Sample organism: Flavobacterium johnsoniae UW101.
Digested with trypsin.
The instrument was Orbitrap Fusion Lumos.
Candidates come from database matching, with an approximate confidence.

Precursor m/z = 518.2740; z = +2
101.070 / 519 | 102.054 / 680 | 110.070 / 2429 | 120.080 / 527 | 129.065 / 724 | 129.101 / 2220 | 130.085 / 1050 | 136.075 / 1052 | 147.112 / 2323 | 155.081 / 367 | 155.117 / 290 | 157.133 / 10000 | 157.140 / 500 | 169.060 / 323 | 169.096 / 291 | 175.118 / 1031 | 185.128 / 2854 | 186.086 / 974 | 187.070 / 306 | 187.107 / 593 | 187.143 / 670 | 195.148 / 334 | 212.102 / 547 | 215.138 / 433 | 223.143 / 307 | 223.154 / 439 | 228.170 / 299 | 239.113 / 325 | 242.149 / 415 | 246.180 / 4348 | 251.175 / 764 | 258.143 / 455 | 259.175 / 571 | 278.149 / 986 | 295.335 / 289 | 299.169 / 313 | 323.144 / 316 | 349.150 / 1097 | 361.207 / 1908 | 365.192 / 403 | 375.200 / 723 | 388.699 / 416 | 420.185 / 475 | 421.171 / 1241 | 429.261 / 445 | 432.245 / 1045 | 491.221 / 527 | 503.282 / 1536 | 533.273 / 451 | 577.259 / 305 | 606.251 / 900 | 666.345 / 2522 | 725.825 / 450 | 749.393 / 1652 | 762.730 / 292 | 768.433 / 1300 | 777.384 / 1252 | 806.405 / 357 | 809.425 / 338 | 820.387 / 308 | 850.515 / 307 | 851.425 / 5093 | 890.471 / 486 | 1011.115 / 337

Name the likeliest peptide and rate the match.
AIGQYAADVK
Confidence: 0.99
Other contenders: -

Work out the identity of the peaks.
immonium Q at 101.07; y1-H2O at 129.10; y1-NH3 at 130.09; immonium Y at 136.08; y1 at 147.11; a2 at 157.13; b2 at 185.13; GQ internal at 186.09; AD internal at 187.07; y2-H2O at 228.17; b3 at 242.15; y2 at 246.18; IGQ internal at 299.17; GQY internal at 349.15; y3 at 361.21; y7-H2O(2+) at 388.70; GQYA internal at 420.19; YAAD internal at 421.17; y4 at 432.25; y5 at 503.28; b5 at 533.27; y6 at 666.35; y8 at 851.43

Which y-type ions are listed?
y1, y2, y3, y4, y5, y6 and y8.

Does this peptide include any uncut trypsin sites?
Count: 0.